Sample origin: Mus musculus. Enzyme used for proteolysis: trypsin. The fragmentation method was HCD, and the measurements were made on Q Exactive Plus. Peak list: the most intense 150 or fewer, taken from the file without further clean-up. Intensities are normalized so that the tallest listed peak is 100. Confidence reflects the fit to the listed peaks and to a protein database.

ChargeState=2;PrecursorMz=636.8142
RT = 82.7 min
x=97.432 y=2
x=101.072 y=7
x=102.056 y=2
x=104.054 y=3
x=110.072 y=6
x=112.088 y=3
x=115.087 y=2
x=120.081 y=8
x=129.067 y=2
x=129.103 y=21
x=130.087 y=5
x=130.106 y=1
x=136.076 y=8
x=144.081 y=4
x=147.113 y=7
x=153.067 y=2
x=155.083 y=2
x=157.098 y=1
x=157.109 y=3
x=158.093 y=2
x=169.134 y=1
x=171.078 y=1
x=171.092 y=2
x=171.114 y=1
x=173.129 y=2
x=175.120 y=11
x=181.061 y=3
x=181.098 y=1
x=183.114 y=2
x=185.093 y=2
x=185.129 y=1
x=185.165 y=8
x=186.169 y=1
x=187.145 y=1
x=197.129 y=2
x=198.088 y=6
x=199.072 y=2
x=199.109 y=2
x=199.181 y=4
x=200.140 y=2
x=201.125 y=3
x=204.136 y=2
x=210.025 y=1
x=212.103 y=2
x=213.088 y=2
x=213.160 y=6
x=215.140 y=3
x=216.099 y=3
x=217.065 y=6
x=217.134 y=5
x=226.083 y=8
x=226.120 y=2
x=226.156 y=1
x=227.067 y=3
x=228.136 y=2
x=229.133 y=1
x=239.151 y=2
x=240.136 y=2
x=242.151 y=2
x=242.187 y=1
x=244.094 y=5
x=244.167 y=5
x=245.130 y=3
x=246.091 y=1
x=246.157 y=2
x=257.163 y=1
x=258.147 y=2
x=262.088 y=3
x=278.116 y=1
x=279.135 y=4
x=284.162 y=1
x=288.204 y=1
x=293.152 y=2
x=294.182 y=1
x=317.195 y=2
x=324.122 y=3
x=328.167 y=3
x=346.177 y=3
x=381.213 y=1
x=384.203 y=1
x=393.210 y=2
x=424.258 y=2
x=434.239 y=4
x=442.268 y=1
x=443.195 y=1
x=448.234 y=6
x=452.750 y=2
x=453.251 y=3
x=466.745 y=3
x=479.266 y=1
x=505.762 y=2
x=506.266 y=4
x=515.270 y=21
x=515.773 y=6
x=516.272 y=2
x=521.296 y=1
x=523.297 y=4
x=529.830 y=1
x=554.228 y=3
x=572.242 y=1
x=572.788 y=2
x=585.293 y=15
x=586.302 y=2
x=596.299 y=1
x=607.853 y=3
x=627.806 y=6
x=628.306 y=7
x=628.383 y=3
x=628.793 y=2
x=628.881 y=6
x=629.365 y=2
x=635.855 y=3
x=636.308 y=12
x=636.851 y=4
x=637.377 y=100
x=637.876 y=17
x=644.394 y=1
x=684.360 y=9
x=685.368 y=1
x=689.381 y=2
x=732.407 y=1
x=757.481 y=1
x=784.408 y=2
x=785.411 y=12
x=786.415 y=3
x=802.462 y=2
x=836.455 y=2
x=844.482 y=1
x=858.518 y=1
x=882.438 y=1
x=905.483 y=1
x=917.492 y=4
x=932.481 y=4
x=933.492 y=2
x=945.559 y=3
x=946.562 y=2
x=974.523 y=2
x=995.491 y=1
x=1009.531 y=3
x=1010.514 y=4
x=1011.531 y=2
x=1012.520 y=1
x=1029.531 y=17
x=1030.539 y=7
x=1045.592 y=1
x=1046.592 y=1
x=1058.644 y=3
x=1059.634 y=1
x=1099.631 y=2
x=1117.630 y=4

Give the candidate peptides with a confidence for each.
{"QDPFTVHMAAR": "high"}

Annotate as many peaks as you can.
y9^2 515.27
y9 1029.53
y5 585.29
y7 785.41
y1 175.12
y6 684.36
b2-18 226.08
immonium F 120.08
prec-17^2 628.31
a1 101.07
y9+i 1030.54
y9^2+i 515.77
immonium H 110.07
prec-18^2 627.81
y4 448.23
b2 244.09
internal PF-28 217.13
y9-18^2 506.27
y8 932.48
b3-17 324.12
immonium M 104.05
internal PFT-18 328.17
y7+i 786.42
a2 216.10
internal PFT 346.18
immonium R-17 112.09
b2-17 227.07
y8^2 466.75
y1-18 157.11
internal PF 245.13
internal TV 201.13
y9-18 1011.53
y3 317.20
y7^2 393.21
y10^2 572.79
y5^2 293.15
y1-17 158.09
internal DP 213.09
internal TV-28 173.13
y8+i 933.49
internal TV-18 183.11
internal DP-28 185.09
y9^2+2i 516.27
y2 246.16
y2-17 229.13
y7-18^2 384.20
b5-17 572.24
y6+i 685.37